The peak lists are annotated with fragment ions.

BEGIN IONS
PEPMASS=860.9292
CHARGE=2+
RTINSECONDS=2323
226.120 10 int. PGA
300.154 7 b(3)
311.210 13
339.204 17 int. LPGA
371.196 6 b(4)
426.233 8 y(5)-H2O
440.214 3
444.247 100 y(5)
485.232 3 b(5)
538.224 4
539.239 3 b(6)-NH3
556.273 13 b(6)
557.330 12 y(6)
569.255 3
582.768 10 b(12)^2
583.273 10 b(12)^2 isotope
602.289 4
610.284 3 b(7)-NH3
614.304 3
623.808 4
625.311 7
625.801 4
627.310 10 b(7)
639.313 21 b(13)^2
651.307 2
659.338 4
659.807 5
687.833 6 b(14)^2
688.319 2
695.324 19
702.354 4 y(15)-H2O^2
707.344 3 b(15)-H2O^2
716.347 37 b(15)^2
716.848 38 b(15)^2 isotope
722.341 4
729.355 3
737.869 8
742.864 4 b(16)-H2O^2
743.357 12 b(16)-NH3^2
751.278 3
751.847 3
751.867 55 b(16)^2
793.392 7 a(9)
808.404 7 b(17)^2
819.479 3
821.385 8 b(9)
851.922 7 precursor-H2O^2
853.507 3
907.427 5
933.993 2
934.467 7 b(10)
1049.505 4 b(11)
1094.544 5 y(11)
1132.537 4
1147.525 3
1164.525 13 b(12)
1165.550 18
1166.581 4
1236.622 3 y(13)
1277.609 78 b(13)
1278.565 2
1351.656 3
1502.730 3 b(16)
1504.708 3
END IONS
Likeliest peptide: DALANAAGHLDDLPGALS [99%]
Elemental formula: C73H117N21O27
Monoisotopic mass: 1719.8428 Da
Neutral mass: 1719.844 Da
Order taken from the database: D1-L3, G8-H9

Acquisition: The sample is from Mus musculus. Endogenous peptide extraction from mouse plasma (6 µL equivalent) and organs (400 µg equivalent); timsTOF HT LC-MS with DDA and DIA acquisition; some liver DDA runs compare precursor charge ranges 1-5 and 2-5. Recorded for this sample: material: liver; extract: endogenous peptide extract. Protease digestion: not performed. Mass spectrometer: timsTOF HT.